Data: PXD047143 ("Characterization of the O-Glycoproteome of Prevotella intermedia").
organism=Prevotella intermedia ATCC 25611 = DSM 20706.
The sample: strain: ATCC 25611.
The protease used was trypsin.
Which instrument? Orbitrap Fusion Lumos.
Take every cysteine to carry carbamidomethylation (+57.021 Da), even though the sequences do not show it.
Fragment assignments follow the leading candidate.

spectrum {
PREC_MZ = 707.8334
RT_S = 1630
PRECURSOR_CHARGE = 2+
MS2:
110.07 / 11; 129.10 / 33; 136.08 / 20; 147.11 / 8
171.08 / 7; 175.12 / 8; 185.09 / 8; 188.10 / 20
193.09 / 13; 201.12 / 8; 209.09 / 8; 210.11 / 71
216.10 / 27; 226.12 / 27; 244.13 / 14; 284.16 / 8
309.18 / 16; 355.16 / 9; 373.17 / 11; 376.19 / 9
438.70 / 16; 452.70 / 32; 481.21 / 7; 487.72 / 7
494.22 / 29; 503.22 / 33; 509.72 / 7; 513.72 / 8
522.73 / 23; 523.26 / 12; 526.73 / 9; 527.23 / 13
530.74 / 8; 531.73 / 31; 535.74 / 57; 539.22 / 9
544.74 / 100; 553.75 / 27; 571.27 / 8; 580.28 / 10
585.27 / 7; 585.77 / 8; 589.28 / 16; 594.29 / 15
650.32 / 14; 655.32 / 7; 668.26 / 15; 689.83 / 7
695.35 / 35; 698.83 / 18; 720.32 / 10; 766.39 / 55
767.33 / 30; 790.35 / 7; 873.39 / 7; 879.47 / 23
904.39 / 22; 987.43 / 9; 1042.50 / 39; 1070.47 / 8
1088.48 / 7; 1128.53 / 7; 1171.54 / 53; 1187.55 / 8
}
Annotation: y1+ at 175.12 | y3+ at 376.19 | y4+ at 523.26 | y6+ at 695.35 | y7+ at 766.39 | y8+ at 879.47 | y9+ at 1042.50 | y10+ at 1171.54 | y11++ at 650.32 | b2+ at 244.13 | b3+ at 373.17 | b6+ at 720.32 | b2-H2O+ at 226.12 | b3-H2O+ at 355.16 | p-H2O++ at 698.83
Likeliest peptide: DKEM(diox)LATAFSNR [high]
Modifications: dioxidation on M4
Molecular formula: C58H95N17O22S
Cleavages seen: 9 of 11
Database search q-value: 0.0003
Stretches of unproven order: T7-A8, S10-N11